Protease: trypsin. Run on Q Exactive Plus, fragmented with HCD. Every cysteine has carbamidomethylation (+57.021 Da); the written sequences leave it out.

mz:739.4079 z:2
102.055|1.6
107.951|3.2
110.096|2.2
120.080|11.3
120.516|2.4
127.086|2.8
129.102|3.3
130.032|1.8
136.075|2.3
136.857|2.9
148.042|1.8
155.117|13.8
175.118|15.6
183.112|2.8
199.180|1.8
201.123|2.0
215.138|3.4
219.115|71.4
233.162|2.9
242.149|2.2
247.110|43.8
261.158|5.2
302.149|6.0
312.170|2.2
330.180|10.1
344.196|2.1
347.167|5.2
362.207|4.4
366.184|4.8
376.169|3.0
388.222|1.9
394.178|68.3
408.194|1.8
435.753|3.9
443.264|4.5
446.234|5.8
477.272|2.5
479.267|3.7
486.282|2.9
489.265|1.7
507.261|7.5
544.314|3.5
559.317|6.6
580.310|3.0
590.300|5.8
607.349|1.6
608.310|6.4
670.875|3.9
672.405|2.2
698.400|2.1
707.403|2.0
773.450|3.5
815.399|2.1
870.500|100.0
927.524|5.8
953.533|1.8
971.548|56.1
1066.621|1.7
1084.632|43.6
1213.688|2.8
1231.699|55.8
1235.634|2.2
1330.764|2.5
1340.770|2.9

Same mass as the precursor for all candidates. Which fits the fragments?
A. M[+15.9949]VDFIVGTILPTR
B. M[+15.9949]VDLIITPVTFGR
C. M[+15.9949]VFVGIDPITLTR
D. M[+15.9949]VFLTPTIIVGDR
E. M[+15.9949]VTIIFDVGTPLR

Answer D: M[+15.9949]VFLTPTIIVGDR.

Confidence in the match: almost certain, 99%
Peak labels:
mz,ion
175.118,y1
347.167,y3
446.234,y4
559.317,y5
672.405,y6
773.450,y7
870.500,y8
435.753,y8^2
971.548,y9
486.282,y9^2
1084.632,y10
1231.699,y11
1330.764,y12
247.110,b2
394.178,b3
507.261,b4
608.310,b5
953.533,y9-18
477.272,y9-18^2
1066.621,y10-18
1213.688,y11-18
607.349,y11-18^2
183.112,b2-64
330.180,b3-64
376.169,b3-18
443.264,b4-64
544.314,b5-64
590.300,b5-18
219.115,a2
366.184,a3
479.267,a4
580.310,a5
707.403,precursor-64^2
215.138,int. LT
233.162,int. FL-28
261.158,int. FL
344.196,int. FLT-18
362.207,int. FLT
120.080,Imm-F